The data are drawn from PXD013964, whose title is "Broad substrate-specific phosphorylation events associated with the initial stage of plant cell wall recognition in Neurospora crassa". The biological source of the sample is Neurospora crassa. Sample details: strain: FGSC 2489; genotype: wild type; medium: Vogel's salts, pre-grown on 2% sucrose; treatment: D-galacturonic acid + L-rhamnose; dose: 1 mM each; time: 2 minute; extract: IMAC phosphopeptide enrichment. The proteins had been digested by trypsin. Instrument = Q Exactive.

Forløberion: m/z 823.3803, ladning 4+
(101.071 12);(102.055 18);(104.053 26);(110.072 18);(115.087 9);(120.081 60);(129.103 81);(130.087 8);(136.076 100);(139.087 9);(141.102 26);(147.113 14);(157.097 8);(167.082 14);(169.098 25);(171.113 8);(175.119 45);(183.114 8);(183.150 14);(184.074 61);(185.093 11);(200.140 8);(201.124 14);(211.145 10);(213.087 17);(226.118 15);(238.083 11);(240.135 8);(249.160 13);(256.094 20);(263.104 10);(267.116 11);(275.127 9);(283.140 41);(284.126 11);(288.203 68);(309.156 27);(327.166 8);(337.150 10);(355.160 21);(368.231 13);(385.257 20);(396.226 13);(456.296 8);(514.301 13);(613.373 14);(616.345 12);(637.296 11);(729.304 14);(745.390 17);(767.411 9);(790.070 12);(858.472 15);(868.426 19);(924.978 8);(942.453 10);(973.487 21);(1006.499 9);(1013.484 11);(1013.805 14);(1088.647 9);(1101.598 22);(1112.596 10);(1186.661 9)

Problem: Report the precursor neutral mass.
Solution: 3289.492 Da = 4 × (m/z − 1.00728).

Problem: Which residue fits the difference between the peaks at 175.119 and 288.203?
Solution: Measured gap 113.084 versus residue mass 113.084: a match to leucine or isoleucine (L/I).

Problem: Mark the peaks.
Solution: y1 = 175.12, y2 = 288.20, y5 = 616.35, y6 = 745.39, y7 = 858.47, y8 = 973.49, y9 = 1101.60, y13++ = 767.41, y15++ = 868.43, y16++ = 924.98, y17++ = 1006.50, b3-H3PO4 = 256.09, b4-H3PO4 = 355.16, b7-H3PO4 = 637.30, a1 = 102.06, int PA-CO = 141.10, int PA = 169.10, int IS-H2O = 183.11, int IS = 201.12, int DF = 263.10, int PAN = 283.14, int PANI = 396.23, immonium M = 104.05, immonium F = 120.08, immonium Y = 136.08

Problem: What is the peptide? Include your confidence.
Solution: EGS[Phospho]VPANINGEMYISDGDFIKDIEVNDLR - 0.90; or EGSVPANINGEMY[Phospho]ISDGDFIKDIEVNDLR - 0.10
The site of the modification is ambiguous.

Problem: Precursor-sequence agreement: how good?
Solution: The theoretical m/z is 823.3785, which gives an error of +2.2 ppm.

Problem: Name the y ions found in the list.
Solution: y1, y2, y5, y6, y7, y8, y9, y13, y15, y16 and y17.